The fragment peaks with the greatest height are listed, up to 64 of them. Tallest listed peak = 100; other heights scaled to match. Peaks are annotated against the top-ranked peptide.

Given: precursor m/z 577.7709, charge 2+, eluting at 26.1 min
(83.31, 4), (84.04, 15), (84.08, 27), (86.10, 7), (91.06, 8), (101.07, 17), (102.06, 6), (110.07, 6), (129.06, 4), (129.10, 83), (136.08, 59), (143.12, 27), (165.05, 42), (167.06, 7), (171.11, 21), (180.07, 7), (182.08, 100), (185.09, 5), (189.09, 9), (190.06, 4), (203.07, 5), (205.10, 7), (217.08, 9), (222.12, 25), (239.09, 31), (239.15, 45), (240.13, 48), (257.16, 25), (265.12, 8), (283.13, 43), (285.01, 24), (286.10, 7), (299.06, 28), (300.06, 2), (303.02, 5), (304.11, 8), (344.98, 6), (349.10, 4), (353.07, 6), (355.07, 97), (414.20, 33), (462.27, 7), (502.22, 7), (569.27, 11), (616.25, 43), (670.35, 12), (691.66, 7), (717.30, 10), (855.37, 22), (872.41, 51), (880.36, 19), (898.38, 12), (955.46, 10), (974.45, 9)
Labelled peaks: imm Q-NH3 (84.04), imm K-NH3 (84.08), imm Q (101.07), imm Y (136.08), y1 (182.08), int(PS) (185.09), int(ST) (189.09), int(SD) (203.07), int(DT) (217.08), b2-H2O (239.15), b2-NH3 (240.13), b2 (257.16), y2-H2O (265.12), y2 (283.13), int(SDT-H2O) (286.10), int(SDT) (304.11), int(QPST) (414.20), b6 (670.35), b8 (872.41), y8 (898.38)
Best match: KQPSTQSDTY
Match confidence: high, 90%
Elemental formula: C48H75N13O20
Calculated mass: 1153.5251 Da
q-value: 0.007

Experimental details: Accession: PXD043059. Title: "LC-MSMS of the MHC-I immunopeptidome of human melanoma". Organism of origin: Homo sapiens. Recorded for this sample: extract: MHC class I immunoprecipitated peptides. The samples were not digested with a protease. These spectra were measured on orbitrap.